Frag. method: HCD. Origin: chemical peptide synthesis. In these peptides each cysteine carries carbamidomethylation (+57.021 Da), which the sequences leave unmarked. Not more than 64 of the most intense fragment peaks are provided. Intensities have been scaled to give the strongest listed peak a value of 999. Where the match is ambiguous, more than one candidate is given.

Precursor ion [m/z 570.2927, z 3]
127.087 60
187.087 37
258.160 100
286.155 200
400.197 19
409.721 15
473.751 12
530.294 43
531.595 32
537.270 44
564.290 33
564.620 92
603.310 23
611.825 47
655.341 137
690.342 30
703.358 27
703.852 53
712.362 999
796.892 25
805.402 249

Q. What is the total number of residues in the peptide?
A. A total of 14 residues.

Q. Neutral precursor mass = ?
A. Neutral mass = 3 × (m/z − 1.00728) = 1707.856 Da.

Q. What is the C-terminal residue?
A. The residue is arginine (R).

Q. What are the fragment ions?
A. {"y(5)": 603.31, "y(6) +S": 690.34, "y(7)++ +K": 409.72, "y(8)++ +Q": 473.75, "y(9)++ +L": 530.29, "y(10)++ +Y": 611.83, "y(11)++ +S": 655.34, "y(12)++ +N": 712.36, "y(13)++ +W": 805.40, "y(13)+++": 537.27, "b(2) +VW": 286.16, "b(3) +N": 400.20, "b(12)++": 703.36, "y(12)-NH3++": 703.85, "y(13)-NH3++": 796.89, "a(2)": 258.16, "p-H2O+++": 564.29, "p-NH3+++": 564.62}

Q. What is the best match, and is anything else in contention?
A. VWNSYLQKSGEIER
Match probability: 0.99